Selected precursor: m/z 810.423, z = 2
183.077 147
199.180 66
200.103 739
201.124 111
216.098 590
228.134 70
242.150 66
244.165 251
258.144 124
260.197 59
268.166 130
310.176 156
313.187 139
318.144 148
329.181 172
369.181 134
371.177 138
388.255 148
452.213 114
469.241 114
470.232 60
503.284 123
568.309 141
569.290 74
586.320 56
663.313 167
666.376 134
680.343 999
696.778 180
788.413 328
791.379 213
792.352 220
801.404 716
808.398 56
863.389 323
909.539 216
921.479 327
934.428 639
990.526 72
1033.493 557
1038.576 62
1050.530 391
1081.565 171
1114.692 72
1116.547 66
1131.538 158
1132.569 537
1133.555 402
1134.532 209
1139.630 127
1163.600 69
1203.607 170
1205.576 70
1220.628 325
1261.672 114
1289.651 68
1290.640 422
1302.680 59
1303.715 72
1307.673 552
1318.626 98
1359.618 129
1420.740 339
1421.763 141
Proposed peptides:
  AQLSGLQ[+0.9840]LQPC[+57.0215]LYK (confidence 99%)
Calculated monoisotopic mass: 1618.8389 Da
Explained intensity: 46%
Bond coverage: 9 of 13
From protein: Ribosomal RNA-processing protein 8 (RRP8, O43159)
Residues: 441-454
Organism: Homo sapiens
Precursor neutral mass: 1618.831 Da
Fragment assignments:
y5	680.343
b2	200.103
y8-NH3	1033.493
y11	1307.673
y11-NH3	1290.640
y8	1050.530
y12	1420.740
y7	921.479
y10	1220.628
y6-NH3	791.379
QLS internal	329.181
y10-NH3	1203.607
y5-NH3	663.313
y2	310.176
b2-NH3	183.077
b3	313.187
PC[+57.0215]L internal	371.177
LSG internal	258.144
LS internal	201.124
y9	1163.600
y11-H2O	1289.651
QL internal	242.150
y6	808.398

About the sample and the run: Source species: Homo sapiens. Recorded for this sample: run type: fraction series; material: cell lysate tryptic digest; method: 2D SCX-RP UHPLC-MS/MS, long gradients; fraction: SCX 20 mM salt step. Cleavage enzyme: trypsin. The peptide ions were fragmented by HCD.